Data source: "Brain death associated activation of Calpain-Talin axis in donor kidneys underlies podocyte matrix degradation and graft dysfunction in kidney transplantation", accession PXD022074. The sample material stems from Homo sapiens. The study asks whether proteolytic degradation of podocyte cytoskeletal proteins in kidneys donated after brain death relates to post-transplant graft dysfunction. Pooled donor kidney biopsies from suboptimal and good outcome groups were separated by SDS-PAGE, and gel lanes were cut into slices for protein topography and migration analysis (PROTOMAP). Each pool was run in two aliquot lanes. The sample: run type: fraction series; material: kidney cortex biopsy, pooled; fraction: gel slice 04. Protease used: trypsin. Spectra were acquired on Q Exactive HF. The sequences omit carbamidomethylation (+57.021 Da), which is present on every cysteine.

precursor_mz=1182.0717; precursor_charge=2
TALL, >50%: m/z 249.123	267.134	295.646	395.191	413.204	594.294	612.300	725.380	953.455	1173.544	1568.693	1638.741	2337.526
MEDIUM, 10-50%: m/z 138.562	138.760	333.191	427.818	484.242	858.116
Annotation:
333.191 → y3+
953.455 → y8+
1638.741 → y14+
413.204 → b3+
484.242 → b4+
612.300 → b5+
725.380 → b6+
267.134 → b2-H2O+
395.191 → b3-H2O+
594.294 → b5-H2O+
1173.544 → parent-NH3++
Candidate: (+42.01)-ELQAQIAELQEDFESEKASR [tentative]
Measured neutral mass: 2362.129 Da